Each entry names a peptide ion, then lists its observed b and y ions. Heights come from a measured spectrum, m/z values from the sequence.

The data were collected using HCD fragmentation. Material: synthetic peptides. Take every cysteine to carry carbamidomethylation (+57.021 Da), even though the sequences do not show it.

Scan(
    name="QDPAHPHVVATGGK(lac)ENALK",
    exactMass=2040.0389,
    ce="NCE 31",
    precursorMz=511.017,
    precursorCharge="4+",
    peakList=[(574.320, 100, "y(5)"), (445.277, 64, "y(4)"), (147.113, 62, "y(1)"), (441.714, 50, "b(8) 2+"), (774.436, 48, "y(6)"), (387.721, 45, "y(6) 2+"), (888.479, 45, "y(8)"), (491.249, 43, "b(9) 2+"), (244.093, 40, "b(2)"), (260.197, 37, "y(2)"), (331.234, 36, "y(3)"), (498.275, 35, "y(14) 3+"), (634.313, 22, "b(13) 2+"), (798.892, 22, "b(15) 2+"), (385.196, 14, "b(11) 3+"), (223.142, 14, "y(4) 2+"), (1052.527, 13, "b(10)"), (416.232, 13, "y(7) 2+"), (444.743, 12, "y(8) 2+"), (594.624, 11, "b(17) 3+"), (526.767, 10, "b(10) 2+"), (495.267, 8, "y(9) 2+"), (549.242, 7, "b(5)"), (1267.618, 7, "b(13)"), (577.291, 6, "b(11) 2+"), (412.183, 6, "b(4)"), (638.334, 4, "y(18) 3+"), (605.802, 4, "b(12) 2+"), (882.422, 4, "b(8)")]
)

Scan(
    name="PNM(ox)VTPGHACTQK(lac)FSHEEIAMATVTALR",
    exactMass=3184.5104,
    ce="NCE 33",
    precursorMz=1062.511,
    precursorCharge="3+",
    peakList=[(359.138, 100, "b(3)"), (1175.645, 83, "y(11)"), (933.519, 82, "y(9)"), (1304.688, 76, "y(12)"), (212.103, 74, "b(2)"), (1046.603, 61, "y(10)"), (731.441, 45, "y(7)"), (1528.779, 45, "y(14)"), (175.119, 41, "y(1)"), (862.482, 41, "y(8)"), (1265.613, 35, "y(22) 2+"), (458.207, 32, "b(4)"), (1441.747, 30, "y(13)"), (1675.847, 29, "y(15)"), (660.404, 29, "y(6)"), (559.254, 23, "b(5)"), (1875.963, 18, "y(16)"), (460.288, 18, "y(4)"), (1053.038, 15, "y(18) 2+"), (359.240, 12, "y(3)"), (721.377, 10, "y(13) 2+"), (559.356, 8, "y(5)")]
)

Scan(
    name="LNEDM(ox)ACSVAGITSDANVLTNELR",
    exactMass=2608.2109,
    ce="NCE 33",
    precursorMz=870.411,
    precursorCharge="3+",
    peakList=[(745.420, 100, "y(6)"), (632.336, 56, "y(5)"), (1231.628, 54, "y(11)"), (1332.675, 51, "y(12)"), (958.532, 46, "y(8)"), (1029.569, 45, "y(9)"), (1144.596, 38, "y(10)"), (844.489, 38, "y(7)"), (175.119, 33, "y(1)"), (288.203, 26, "y(2)"), (531.289, 17, "y(4)"), (1502.781, 11, "y(14)"), (228.134, 11, "b(2)"), (690.276, 9, "b(6)"), (417.246, 8, "y(3)"), (619.239, 5, "b(5)"), (472.204, 5, "b(4)"), (1573.818, 5, "y(15)"), (1164.466, 4, "b(11)"), (357.177, 2, "b(3)")]
)